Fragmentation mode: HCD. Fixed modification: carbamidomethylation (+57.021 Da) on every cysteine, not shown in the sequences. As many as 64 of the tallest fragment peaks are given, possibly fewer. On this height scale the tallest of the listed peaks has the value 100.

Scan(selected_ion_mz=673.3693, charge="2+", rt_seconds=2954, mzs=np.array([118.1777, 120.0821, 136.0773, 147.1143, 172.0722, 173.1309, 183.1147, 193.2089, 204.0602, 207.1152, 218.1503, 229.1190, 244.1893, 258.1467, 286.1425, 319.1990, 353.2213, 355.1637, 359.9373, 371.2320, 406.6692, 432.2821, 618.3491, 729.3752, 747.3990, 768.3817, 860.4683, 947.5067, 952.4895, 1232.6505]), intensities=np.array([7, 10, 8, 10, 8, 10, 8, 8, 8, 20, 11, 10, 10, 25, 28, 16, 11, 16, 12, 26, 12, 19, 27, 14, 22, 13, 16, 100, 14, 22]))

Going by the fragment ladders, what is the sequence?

The 2+ precursor at m/z 673.3693 corresponds to a neutral mass of 1344.724 Da.

The y-ion series, read from the C-terminus, with a start of 19.018 (water plus a proton):
y1 147.1143: +128.0965 = K
y2 218.1503: +71.0360 = A
y3 319.1990: +101.0487 = T
y4 432.2821: +113.0831 = L/I
y ion 618.3491: +186.0670 = tentatively W, or A + D, or E + G, order unknown
y ion 747.3990: +129.0499 = E
y ion 860.4683: +113.0693 = L/I
y ion 947.5067: +87.0384 = S
y ion 1232.6505: +285.1438 = tentatively E + R, or V + W, order unknown
Subtracting the last y ion from MH+: 113.08 = L/I

b ions read from the N-terminal end; the starting point is a proton (1.007):
b2 229.1190: +228.1117 = tentatively D + L/I, or E + V, or M + P, order unknown
b3 286.1425: +57.0235 = G

b 229.1190 plus y 1232.6505 differs from the neutral mass plus two protons by 115.03 = possibly D
b 286.1425 plus y 947.5067 differs from the neutral mass plus two protons by 113.09 = L/I

That gives L[gap 115.03]GLSLE[gap 186.0670]LTAK; these steps do not settle the rest. I and L are not distinguished.

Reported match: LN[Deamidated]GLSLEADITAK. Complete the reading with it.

115.03 Da is N[Deamidated], whose residues add up to 115.027.
186.0670 Da is AD, whose residues add up to 186.064.
The peptide's calculated mass is 1344.714 Da.

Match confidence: confident, 99%
Assignments: {"y9": 947.5067, "b3": 286.1425, "y6": 618.3491, "GLSL internal": 371.2320, "a3": 258.1467, "y7": 747.3990, "y12": 1232.6505, "y4": 432.2821, "y3": 319.1990, "y8": 860.4683, "y7-H2O": 729.3752, "y2": 218.1503, "b2": 229.1190, "y1": 147.1143}